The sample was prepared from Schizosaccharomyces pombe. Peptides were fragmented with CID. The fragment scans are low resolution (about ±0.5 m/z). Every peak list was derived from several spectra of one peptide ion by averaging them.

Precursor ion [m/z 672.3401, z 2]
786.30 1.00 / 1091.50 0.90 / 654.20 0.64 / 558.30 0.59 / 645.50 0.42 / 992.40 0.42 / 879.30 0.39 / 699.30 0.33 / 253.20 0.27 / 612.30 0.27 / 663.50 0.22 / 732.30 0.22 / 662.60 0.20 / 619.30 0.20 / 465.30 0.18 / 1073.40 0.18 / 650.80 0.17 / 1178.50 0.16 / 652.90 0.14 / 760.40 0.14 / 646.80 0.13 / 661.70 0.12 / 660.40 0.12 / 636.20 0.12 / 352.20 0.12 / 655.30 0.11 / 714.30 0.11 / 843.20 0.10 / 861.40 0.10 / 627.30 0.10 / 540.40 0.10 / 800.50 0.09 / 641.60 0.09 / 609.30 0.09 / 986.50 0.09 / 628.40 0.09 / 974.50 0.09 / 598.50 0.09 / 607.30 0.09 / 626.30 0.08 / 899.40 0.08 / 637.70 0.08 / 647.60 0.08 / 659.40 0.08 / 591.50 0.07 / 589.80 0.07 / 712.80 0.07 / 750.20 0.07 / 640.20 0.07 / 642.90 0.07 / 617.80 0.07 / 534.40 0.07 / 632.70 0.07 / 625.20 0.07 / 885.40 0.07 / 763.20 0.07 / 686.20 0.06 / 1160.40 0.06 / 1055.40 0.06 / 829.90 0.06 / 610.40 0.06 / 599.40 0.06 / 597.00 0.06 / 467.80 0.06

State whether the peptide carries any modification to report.
None.

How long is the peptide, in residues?
It has 12 residues.

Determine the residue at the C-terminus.
It is phenylalanine (F).

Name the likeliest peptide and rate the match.
IDESLSSFIVSF
Estimated probability: 99%
Other possibilities: n/a

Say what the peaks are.
y7: 786.30
b10: 1091.50
b5: 558.30
b6: 645.50
b9: 992.40
b8: 879.30
y6: 699.30
y2: 253.20
y5: 612.30
prec-H2O^2: 663.50
b7: 732.30
y4: 465.30
b10-H2O: 1073.40
b11: 1178.50
y3: 352.20
b7-H2O: 714.30
b8-H2O: 861.40
b6-H2O: 627.30
b5-H2O: 540.40
y9: 986.50
b9-H2O: 974.50
y8: 899.40
b11-H2O: 1160.40